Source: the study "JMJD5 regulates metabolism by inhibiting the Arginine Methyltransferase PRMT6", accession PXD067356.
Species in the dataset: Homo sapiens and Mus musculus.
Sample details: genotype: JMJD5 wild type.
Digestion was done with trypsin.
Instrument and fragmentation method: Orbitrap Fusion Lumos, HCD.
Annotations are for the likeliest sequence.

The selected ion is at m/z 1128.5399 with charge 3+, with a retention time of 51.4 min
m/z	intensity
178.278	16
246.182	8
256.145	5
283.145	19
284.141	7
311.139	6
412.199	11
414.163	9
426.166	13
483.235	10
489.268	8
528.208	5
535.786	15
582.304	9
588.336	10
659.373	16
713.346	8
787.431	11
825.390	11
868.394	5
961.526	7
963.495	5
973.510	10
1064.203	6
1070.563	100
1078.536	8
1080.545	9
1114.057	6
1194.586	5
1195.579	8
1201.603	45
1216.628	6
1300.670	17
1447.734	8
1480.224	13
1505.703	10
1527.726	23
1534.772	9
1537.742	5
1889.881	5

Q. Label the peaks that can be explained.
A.
246.182,y2 +VK
489.268,y4 +QD
588.336,y5 +V
659.373,y6 +A
787.431,y7 +Q
973.510,y8 +W
1070.563,y9 +P
535.786,y9++
1201.603,y10 +M
1300.670,y11 +V
1447.734,y12 +F
1534.772,y13 +S
311.139,b2 +FY
426.166,b3 +D
1505.703,b13
283.145,a2
256.145,internal PW-CO
284.141,internal PW
412.199,internal PWQ
414.163,internal DPSN
483.235,internal PWQA
528.208,internal PSNDN
582.304,internal PWQAV

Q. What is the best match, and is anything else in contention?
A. FYDPSNDNPSRIVNTESFVMPWQAVQDVK, high, 99%

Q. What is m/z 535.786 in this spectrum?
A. That's y9++ at m/z 535.786, in other words the last 9 residues (PWQAVQDVK), charge 2+.

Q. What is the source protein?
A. Zinc finger C3H1 domain-containing protein (ZFC3H1, O60293, Homo sapiens), residues 1542 to 1570.

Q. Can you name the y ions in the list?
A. y2, y4, y5, y6, y7, y8, y9, y10, y11, y12 and y13.

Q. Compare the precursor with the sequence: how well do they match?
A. Computed m/z 1128.5382, giving +1.5 ppm error.